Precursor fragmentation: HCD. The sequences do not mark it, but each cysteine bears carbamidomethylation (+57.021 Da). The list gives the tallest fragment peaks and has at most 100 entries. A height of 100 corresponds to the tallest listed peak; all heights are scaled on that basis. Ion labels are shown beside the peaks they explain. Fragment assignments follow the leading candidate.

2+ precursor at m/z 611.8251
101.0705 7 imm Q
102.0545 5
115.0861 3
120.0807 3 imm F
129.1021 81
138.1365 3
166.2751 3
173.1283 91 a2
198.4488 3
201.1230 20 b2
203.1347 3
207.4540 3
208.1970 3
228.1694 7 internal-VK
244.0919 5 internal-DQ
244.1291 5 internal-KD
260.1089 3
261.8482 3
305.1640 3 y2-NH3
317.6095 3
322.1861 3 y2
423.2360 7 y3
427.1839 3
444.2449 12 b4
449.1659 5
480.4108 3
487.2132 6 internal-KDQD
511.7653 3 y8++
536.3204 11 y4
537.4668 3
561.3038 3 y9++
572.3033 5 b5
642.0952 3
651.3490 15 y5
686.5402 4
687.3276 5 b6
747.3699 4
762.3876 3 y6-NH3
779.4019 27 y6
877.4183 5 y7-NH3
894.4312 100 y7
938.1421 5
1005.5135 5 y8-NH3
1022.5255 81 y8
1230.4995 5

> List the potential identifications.
TVKDQDITRF (99%)

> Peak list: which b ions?
b2, b4, b5 and b6.